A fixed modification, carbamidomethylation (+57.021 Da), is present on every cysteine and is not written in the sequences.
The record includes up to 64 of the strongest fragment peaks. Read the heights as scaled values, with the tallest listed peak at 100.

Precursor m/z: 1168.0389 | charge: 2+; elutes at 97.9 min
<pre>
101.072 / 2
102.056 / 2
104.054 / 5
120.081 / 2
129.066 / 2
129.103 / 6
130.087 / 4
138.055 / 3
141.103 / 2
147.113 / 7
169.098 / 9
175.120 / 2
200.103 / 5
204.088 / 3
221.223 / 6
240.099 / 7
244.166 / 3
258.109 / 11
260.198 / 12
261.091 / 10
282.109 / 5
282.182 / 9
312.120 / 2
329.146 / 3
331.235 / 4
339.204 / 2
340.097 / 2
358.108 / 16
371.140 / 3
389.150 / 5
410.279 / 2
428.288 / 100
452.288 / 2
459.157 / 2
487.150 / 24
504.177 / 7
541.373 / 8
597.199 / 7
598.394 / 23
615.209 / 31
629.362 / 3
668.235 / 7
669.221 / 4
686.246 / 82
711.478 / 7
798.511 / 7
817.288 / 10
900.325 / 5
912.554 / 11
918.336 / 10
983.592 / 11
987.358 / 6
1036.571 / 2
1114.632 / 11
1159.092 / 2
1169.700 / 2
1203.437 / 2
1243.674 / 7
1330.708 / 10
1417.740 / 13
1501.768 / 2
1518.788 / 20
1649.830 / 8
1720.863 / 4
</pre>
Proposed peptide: (pyro)-QDMEQAMTSSEMANSLGLPALK (0.99)
Modifications: cyclisation to pyroglutamate on the N-terminus
Molecular formula: C96H159N25O36S3
Calculated mass: 2334.0542 Da
Error: +3.9 ppm
Share of listed intensity explained: 94%
Bonds covered: 19 of 21
Protein match: ADP-ribosylation factor-like protein 1 (ARL1, P40616)
Location: 128-149
Organism: Homo sapiens
Order taken from the database: Q1-M3
Peak assignments:
* 147.113 = y1 +K
* 260.198 = y2 +L
* 331.235 = y3 +A
* 428.288 = y4 +P
* 541.373 = y5 +L
* 598.394 = y6 +G
* 711.478 = y7 +L
* 798.511 = y8 +S
* 912.554 = y9 +N
* 983.592 = y10 +A
* 1114.632 = y11 +M
* 1243.674 = y12 +E
* 1330.708 = y13 +S
* 1417.740 = y14 +S
* 1518.788 = y15 +T
* 1649.830 = y16 +M
* 1720.863 = y17 +A
* 358.108 = b3 +(pyro)-QDM
* 487.150 = b4 +E
* 615.209 = b5 +Q
* 686.246 = b6 +A
* 817.288 = b7 +M
* 918.336 = b8 +T
* 129.103 = y1-H2O
* 130.087 = y1-NH3
* 410.279 = y4-H2O
* 1501.768 = y15-NH3
* 340.097 = b3-H2O
* 597.199 = b5-H2O
* 668.235 = b6-H2O
* 669.221 = b6-NH3
* 900.325 = b8-H2O
* 987.358 = b9-H2O
* 1203.437 = b11-H2O
* 459.157 = a4
* 141.103 = internal-PA-CO
* 169.098 = internal-PA
* 200.103 = internal-QA
* 240.099 = internal-EQ-H2O
* 258.109 = internal-EQ
* 261.091 = internal-ME
* 282.182 = internal-LPA
* 329.146 = internal-EQA
* 339.204 = internal-GLPA
* 371.140 = internal-MEQ-H2O
* 389.150 = internal-MEQ
* 504.177 = internal-DMEQ
* 101.072 = imm. Q
* 102.056 = imm. E
* 104.054 = imm. M

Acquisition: The sample was obtained from Homo sapiens. Proteolysis was carried out with trypsin. Peptide fragmentation: HCD.